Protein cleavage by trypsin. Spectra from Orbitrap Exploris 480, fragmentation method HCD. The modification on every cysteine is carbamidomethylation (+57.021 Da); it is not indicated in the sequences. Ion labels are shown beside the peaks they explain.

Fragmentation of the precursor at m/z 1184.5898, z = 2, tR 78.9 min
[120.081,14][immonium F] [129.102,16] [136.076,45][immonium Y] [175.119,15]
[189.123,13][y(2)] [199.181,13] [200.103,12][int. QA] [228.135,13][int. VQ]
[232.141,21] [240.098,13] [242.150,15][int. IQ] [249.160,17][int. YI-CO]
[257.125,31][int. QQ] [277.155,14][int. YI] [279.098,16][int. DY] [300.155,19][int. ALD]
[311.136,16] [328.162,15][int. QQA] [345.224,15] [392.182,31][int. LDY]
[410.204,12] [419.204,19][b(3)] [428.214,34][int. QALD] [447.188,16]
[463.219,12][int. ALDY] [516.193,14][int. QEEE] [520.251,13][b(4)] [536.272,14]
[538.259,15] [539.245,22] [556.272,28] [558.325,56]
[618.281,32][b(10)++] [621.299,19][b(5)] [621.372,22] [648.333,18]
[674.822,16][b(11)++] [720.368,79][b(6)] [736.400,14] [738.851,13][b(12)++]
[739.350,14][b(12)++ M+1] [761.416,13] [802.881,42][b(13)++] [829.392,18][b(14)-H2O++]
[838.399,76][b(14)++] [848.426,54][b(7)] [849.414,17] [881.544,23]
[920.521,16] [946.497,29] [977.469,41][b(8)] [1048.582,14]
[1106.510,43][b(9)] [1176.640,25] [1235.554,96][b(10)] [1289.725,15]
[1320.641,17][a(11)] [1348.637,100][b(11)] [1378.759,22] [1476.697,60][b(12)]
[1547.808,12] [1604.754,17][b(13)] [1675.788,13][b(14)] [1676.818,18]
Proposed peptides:
1. RFDTTVQEEEIQQALDYIIG (99%)
Modifications: none
Formula: C104H162N26O37
Monoisotopic mass: 2367.1594 Da
Mass error: +2.4 ppm
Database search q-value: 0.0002
Peptide ends: one end was not made by the enzyme
Residues the ladder does not order: R1-D3, L15-I18, I19-G20